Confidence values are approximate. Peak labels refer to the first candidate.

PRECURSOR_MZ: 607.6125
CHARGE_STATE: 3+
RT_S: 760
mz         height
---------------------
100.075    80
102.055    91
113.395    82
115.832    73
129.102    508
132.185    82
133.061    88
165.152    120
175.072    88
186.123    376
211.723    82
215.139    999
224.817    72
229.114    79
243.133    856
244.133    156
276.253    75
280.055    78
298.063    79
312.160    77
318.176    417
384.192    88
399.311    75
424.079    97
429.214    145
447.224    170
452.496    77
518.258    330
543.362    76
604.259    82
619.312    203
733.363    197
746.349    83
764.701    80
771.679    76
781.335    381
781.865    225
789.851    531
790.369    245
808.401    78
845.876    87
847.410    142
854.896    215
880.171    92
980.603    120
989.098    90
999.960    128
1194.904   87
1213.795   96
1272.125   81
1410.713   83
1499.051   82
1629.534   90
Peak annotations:
y1	133.061
y3	318.176
y4	447.224
y5	518.258
y6	619.312
y14^2	746.349
y15^2	789.851
b2	243.133
y2-NH3	244.133
y4-H2O	429.214
y15-NH3^2	781.335
y16-NH3^2	845.876
b3-H2O	312.160
a2	215.139
internal GK	186.123
E immonium	102.055
Call: LESADKSDQNNTAEGKN (highly likely, 90%)
Share of listed intensity explained: 54%
Bond coverage: 7 of 16
From protein: THUMP domain-containing protein 1 (THUMPD1, Q9NXG2)
Organism: Homo sapiens

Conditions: The sample originates from Homo sapiens. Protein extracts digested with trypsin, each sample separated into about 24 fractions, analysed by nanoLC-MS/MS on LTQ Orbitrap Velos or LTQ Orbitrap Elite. Fragmentation mode: HCD.